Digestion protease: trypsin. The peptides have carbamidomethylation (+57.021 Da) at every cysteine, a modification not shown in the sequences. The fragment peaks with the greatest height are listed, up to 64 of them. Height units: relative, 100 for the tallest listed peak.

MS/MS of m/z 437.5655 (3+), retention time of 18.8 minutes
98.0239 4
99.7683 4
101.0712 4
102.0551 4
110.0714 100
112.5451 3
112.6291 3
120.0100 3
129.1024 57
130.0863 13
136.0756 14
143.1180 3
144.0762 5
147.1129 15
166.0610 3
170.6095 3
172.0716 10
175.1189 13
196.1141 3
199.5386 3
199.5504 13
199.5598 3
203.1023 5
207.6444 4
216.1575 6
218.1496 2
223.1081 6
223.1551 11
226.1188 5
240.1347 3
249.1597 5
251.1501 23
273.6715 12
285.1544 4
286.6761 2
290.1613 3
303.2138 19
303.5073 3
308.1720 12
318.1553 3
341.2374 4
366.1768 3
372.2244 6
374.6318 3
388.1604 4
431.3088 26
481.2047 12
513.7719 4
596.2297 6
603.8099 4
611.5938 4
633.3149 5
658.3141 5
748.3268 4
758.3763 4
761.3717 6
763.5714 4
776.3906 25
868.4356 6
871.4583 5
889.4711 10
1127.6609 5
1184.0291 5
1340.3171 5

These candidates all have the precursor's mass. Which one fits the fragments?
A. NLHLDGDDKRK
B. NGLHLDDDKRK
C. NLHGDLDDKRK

B, NGLHLDDDKRK. The counts of b and y ions that match are 5 for A, 10 for B and 6 for C.

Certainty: 0.99
Annotated peaks: 110.0714 is H immonium | 129.1024 is y1-H2O+ | 431.3088 is y3+ | 776.3906 is y6+ | 251.1501 is int(LH) | 303.2138 is y2+ | 147.1129 is y1+ | 130.0863 is y1-NH3+ | 273.6715 is y4++ | 481.2047 is int(HLDD) | 308.1720 is int(GLH) | 223.1551 is int(LH-CO) | 889.4711 is y7+ | 172.0716 is b2+ | 216.1575 is y3++ | 144.0762 is a2+ | 871.4583 is y7-H2O+ | 748.3268 is b7-NH3+ | 758.3763 is y6-H2O+ | 207.6444 is y3-NH3++ | 513.7719 is y8++ | 285.1544 is b3+ | 366.1768 is int(HLD)